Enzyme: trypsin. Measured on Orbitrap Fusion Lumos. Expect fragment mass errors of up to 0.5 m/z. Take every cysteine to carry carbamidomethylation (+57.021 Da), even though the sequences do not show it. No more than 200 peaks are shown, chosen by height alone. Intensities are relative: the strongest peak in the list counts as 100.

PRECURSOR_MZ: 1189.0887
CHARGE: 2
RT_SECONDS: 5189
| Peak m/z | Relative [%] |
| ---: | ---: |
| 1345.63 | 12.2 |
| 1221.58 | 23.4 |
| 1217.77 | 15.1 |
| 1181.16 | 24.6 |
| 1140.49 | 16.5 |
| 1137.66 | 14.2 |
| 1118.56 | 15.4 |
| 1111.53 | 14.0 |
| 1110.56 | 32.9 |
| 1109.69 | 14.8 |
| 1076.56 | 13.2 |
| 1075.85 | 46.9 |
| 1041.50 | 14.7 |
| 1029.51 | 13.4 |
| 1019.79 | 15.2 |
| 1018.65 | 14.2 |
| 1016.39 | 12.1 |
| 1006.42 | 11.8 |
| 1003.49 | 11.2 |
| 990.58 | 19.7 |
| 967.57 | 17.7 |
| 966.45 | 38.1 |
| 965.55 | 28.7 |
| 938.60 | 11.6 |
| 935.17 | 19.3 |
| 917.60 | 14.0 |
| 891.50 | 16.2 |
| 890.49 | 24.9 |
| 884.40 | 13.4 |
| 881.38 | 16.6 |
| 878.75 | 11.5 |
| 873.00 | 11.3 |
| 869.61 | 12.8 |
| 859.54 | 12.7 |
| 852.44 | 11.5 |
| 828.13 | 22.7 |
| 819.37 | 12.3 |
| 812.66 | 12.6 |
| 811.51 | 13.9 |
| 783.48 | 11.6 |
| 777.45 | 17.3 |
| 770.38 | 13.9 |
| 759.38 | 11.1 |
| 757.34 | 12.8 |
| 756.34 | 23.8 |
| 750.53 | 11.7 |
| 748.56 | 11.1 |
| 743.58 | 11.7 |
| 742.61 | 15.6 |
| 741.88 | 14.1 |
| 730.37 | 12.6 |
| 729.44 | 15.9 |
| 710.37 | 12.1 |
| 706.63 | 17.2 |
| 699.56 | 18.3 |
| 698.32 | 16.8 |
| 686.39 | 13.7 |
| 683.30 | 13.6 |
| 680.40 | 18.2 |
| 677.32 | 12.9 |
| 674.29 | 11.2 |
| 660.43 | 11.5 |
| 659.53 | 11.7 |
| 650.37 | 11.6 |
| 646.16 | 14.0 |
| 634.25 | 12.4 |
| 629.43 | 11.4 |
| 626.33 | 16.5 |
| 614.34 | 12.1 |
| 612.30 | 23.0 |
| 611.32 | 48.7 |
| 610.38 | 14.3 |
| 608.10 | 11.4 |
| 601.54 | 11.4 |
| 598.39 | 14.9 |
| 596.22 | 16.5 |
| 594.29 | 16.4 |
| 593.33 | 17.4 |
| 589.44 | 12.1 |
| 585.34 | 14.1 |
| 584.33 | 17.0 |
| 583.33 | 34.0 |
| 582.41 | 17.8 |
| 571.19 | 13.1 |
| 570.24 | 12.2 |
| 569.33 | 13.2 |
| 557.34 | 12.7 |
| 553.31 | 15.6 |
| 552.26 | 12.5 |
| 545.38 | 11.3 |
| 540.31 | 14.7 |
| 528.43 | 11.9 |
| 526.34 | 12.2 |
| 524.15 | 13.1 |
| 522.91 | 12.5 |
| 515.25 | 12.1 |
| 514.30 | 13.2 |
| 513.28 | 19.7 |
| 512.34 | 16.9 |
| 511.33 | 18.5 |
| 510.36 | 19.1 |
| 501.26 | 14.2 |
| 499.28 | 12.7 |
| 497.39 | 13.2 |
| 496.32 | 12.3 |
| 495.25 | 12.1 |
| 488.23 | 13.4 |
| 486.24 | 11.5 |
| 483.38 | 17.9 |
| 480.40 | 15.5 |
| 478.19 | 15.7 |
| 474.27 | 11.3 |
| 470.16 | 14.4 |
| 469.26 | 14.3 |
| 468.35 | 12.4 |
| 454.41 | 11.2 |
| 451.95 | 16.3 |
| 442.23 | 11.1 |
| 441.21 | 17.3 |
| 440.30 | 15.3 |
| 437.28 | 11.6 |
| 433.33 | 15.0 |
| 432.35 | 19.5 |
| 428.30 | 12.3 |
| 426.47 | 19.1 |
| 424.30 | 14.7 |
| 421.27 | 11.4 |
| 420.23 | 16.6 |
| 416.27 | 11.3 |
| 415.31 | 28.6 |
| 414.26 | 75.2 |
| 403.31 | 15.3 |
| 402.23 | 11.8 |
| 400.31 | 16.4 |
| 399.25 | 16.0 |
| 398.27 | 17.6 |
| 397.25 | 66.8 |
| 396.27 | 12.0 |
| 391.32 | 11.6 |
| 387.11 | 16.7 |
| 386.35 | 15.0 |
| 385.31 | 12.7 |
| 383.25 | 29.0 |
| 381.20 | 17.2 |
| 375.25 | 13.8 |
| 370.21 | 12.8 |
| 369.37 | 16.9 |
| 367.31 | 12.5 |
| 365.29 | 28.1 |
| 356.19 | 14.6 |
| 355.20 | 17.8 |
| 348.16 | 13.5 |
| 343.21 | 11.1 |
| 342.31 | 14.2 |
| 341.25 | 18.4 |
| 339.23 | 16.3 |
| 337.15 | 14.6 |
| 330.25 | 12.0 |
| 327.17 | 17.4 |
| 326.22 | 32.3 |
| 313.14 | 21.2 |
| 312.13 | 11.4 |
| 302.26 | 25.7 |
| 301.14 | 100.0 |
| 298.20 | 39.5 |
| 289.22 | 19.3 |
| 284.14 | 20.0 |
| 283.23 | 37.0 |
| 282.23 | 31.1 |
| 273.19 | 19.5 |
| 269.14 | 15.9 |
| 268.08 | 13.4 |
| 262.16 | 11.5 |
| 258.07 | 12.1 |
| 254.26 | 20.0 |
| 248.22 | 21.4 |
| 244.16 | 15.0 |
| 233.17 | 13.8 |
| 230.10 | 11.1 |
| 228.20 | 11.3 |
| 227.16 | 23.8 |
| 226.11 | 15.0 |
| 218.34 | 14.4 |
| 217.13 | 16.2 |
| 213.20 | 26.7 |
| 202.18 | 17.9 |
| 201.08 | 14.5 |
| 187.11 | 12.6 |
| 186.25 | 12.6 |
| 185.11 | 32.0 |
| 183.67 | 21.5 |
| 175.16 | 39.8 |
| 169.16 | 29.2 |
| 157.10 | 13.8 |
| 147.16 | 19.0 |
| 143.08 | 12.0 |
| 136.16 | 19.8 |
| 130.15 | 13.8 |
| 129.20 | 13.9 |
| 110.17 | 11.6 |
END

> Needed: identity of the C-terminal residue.
Lysine, K.

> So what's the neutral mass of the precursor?
2376.163 Da, calculated as (m/z − 1.00728) × 2.

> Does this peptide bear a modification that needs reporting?
No reportable modification.

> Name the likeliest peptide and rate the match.
NSVLVDNGDLIQGSPLGDYMAAK
Certainty: 99%

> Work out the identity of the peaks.
136.16 -> immonium Y; 147.16 -> y1; 185.11 -> b2-NH3; 202.18 -> b2; 273.19 -> a3; 283.23 -> b3-H2O; 289.22 -> y3; 301.14 -> b3; 396.27 -> b4-H2O; 397.25 -> b4-NH3; 398.27 -> b4-NH3 M+1; 414.26 -> b4; 415.31 -> b4 M+1; 420.23 -> y4; 495.25 -> b5-H2O; 496.32 -> b5-NH3; 513.28 -> b5; 583.33 -> y5; 584.33 -> y5 M+1; 611.32 -> b6-NH3; 612.30 -> b6-NH3 M+1; 698.32 -> y6; 965.55 -> y9; 1109.69 -> y11; 1140.49 -> b11

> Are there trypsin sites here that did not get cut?
There are none.

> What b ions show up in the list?
b2, b3, b4, b5 and b11.

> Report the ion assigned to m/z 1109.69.
The peak at m/z 1109.69 belongs to y11, i.e. the last 11 residues (GSPLGDYMAAK), charge 1+.

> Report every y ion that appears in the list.
y1, y3, y4, y5, y6, y9 and y11.